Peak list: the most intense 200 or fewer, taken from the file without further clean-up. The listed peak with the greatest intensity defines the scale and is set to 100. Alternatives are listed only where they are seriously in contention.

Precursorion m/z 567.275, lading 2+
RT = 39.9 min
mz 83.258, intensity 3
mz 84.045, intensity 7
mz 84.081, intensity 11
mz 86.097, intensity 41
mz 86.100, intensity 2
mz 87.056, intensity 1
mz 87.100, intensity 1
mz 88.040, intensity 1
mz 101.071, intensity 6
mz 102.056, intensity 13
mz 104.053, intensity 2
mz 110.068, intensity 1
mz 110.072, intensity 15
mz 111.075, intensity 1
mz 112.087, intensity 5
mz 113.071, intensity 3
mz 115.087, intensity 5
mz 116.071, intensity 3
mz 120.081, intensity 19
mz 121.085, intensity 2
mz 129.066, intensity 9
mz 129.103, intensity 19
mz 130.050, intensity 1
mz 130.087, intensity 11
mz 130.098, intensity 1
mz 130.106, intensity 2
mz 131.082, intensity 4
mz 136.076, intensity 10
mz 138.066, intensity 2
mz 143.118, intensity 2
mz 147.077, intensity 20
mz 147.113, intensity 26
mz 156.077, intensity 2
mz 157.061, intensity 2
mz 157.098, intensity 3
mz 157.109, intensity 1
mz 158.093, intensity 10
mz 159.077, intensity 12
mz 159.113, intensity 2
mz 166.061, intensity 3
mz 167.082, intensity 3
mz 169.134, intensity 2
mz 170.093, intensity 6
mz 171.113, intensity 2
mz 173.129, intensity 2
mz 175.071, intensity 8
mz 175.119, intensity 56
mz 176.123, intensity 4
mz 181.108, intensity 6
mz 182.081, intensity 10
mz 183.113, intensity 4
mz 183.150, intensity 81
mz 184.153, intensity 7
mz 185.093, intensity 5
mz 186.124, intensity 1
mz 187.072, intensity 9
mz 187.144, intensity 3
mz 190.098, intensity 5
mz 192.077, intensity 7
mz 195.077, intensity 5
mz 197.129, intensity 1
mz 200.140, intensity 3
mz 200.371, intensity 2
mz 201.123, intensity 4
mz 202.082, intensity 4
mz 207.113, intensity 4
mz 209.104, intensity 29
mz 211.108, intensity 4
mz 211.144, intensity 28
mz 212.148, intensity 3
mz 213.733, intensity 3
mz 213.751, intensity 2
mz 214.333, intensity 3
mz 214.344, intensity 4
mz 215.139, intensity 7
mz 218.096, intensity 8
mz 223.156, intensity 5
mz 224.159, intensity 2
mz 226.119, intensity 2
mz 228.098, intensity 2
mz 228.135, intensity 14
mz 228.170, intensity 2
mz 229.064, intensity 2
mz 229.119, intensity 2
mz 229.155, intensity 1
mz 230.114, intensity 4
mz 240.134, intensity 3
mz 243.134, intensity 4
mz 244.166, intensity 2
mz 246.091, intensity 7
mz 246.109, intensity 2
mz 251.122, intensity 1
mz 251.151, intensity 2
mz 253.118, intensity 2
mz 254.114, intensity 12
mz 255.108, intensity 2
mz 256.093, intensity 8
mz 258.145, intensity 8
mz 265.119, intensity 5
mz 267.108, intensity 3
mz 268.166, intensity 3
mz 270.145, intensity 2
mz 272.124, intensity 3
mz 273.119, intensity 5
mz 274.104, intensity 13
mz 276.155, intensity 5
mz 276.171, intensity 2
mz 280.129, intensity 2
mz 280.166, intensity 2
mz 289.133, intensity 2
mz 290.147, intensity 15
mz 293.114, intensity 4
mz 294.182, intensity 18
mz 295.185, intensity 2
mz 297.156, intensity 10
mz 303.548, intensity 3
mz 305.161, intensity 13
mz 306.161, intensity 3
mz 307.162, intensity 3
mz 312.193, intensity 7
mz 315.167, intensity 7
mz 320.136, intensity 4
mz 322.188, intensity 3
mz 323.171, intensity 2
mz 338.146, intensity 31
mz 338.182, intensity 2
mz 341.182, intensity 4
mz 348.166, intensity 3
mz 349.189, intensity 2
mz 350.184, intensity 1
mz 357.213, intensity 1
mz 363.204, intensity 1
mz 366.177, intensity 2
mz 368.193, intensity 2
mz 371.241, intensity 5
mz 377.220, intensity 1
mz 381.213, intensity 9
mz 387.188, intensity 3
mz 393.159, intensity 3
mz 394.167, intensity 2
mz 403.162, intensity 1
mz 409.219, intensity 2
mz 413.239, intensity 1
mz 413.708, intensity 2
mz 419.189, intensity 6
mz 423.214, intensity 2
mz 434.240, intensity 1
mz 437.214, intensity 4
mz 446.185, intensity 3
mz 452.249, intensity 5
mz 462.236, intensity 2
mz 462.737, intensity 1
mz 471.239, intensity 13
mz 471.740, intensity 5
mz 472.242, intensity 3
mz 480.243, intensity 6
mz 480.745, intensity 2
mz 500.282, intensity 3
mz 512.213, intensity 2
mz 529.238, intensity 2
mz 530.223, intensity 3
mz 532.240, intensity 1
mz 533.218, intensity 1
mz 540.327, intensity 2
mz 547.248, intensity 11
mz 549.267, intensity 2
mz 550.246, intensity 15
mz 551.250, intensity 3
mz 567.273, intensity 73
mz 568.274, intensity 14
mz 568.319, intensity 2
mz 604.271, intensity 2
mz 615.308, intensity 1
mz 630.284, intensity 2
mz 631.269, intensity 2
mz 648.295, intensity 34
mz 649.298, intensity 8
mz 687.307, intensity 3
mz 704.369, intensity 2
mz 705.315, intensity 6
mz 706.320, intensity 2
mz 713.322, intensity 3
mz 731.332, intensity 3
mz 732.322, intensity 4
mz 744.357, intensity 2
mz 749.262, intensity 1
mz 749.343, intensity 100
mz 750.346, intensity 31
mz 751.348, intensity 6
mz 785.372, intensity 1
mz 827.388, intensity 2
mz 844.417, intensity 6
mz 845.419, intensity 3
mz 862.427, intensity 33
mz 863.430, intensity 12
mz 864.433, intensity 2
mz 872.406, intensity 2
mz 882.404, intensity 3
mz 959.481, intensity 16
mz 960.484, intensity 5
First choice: SSPLTTQEDR, 99%
PTMs: none; Molecular formula: C45H76N14O20; Matched intensity: 44%; Protein match: Aerobic glycerol-3-phosphate dehydrogenase (glpD, Q99UH2); Position in protein: 304-313; Residues whose order the peaks leave open: none
Peak annotations:
* 175.119 = y1
* 290.147 = y2
* 419.189 = y3
* 547.248 = y4
* 648.295 = y5
* 749.343 = y6
* 862.427 = y7
* 959.481 = y8
* 480.243 = y8^2
* 175.071 = b2
* 272.124 = b3
* 157.109 = y1-H2O
* 158.093 = y1-NH3
* 273.119 = y2-NH3
* 529.238 = y4-H2O
* 530.223 = y4-NH3
* 630.284 = y5-H2O
* 631.269 = y5-NH3
* 731.332 = y6-H2O
* 732.322 = y6-NH3
* 471.239 = y8-H2O^2
* 157.061 = b2-H2O
* 254.114 = b3-H2O
* 827.388 = b8-NH3
* 147.077 = a2
* 567.273 = parent^2
* 294.182 = int PLT-H2O
* 312.193 = int PLT
* 413.239 = int PLTT
* 84.045 = immonium E-H2O
* 86.097 = immonium L/I
* 88.040 = immonium D
* 101.071 = immonium Q
* 102.056 = immonium E
* 112.087 = immonium R-NH3
* 87.100 = immonium L/I M+1
* 176.123 = y1 M+1
* 295.185 = int PLT-H2O M+1
* 471.740 = y8-H2O^2 M+1
* 472.242 = y8-H2O^2 M+2
* 480.745 = y8^2 M+1
* 649.298 = y5 M+1
* 750.346 = y6 M+1
* 751.348 = y6 M+2
* 863.430 = y7 M+1
* 864.433 = y7 M+2
* 960.484 = y8 M+1

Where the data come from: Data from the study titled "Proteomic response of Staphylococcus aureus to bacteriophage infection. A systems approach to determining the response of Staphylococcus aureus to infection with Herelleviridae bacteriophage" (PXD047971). The sample was prepared from Staphylococcus aureus. Conditions of this sample: strain: SA191REV (sequence type 239); material: cells; medium: LB. Peptides were generated by digestion with trypsin. MS instrument: Q Exactive HF.